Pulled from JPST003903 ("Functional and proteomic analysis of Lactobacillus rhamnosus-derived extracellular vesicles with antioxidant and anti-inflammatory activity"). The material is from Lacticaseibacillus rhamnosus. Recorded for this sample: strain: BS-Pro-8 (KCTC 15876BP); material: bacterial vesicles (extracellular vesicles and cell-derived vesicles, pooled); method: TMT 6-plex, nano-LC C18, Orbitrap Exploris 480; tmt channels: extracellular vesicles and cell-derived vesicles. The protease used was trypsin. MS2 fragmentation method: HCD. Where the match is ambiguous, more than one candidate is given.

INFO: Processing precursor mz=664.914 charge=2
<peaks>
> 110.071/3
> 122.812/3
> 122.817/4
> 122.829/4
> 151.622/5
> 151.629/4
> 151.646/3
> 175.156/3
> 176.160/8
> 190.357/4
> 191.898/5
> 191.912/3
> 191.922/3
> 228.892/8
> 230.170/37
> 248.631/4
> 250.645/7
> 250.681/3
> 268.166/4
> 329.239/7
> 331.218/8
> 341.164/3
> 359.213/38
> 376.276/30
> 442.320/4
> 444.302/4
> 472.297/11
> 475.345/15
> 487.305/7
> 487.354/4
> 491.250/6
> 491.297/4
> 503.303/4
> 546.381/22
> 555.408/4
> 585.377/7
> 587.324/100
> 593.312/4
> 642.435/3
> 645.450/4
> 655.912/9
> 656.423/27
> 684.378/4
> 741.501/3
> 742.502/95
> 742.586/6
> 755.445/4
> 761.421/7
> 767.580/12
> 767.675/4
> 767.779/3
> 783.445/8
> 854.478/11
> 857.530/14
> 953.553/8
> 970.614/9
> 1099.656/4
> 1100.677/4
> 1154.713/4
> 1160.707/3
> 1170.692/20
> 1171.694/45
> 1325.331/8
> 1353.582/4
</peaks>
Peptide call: (+229.16)-EIDPVAVK(+229.16) (prob. 99%)
Molecular formula: C55[13C]8H107N11[15N]2O17
Monoisotopic mass: 1327.8117 Da
Intensity explained: 60%
Measured neutral mass: 1327.813 Da
Residues the ladder does not order: none
Fragment ions:
- b3, 587.32
- y5, 742.50
- b1, 359.21
- tag ion, 230.17
- y1, 376.28
- y3, 546.38
- y2, 475.35
- y6, 857.53
- b2, 472.30
- b6, 854.48
- y7, 970.61
- p-H2O²⁺, 655.91
- a1, 331.22
- b5, 783.45
- b7, 953.55
- a2, 444.30
- y4, 645.45
- int(PVA), 268.17
- b4, 684.38
- a5, 755.45